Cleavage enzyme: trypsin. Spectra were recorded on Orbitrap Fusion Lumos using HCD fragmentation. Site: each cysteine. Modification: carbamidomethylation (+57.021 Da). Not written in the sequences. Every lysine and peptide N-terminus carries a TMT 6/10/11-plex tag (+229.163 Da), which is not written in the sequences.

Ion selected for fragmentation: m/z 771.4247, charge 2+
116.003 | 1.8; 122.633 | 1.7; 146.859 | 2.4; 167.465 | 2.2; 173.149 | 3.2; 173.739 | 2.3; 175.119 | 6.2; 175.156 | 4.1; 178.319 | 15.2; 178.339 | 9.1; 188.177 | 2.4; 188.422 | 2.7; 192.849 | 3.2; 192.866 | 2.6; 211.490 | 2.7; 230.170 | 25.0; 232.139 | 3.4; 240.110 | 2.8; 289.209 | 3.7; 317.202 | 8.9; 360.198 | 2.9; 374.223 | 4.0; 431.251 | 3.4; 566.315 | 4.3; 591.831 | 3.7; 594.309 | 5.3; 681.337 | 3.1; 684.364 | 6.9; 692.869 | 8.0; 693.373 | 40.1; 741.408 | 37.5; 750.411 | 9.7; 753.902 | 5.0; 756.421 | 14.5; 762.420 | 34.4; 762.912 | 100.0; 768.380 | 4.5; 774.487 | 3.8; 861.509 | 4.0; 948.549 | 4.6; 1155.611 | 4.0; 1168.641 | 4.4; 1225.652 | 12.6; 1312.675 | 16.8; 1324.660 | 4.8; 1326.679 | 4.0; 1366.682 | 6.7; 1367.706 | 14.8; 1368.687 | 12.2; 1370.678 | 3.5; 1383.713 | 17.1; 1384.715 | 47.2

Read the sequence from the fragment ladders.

The precursor appears at m/z 771.4247 with charge 2+; its neutral mass is 1540.835 Da.

y ions, from the C-terminus, starting at water plus a proton (19.018):
y1 175.119: +156.101 = R
y2 232.139: +57.020 = G
y3 360.198: +128.059 = Q
y5 774.487: +414.289 = a gap (could be G + K(+229.16), in either order)
y6 861.509: +87.022 = S
y7 948.549: +87.040 = S
y9 1168.641: +220.092 = a gap (could be G + Y, in either order)
y10 1225.652: +57.011 = G
The whole peptide (MH+) lies 316.19 above the last y ion, matching S with the terminal +229.16

Stepping through the b ions from the N-terminus, beginning from a proton (1.007):
b1 317.202: +316.195 = S with the terminal +229.16
b2 374.223: +57.021 = G
b3 431.251: +57.028 = G
b4 594.309: +163.058 = Y
b5 681.337: +87.028 = S
b6 768.380: +87.043 = S

Combined: SGGYSS(414.289 Da)QGR. These steps give only the mass of each gap.

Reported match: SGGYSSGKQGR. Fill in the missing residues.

The gap of 414.289 is GK[TMT6plex], calculated 414.279.
Peptide mass: 1540.836 Da (calculated).

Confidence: 99%
Marked peaks: p-NH3++ 762.912, p-H2O++ 762.420, intact tag 230.170, b10+ 1367.706, y10+ 1225.652, b1+ 317.202, b10++ 684.364, y1+ 175.119, b4+ 594.309, y7+ 948.549, b6+ 768.380, y9+ 1168.641, a4+ 566.315, b2+ 374.223, y6+ 861.509, y5+ 774.487, a1+ 289.209, b8++ 591.831, y2+ 232.139, b3+ 431.251, b5+ 681.337, y3+ 360.198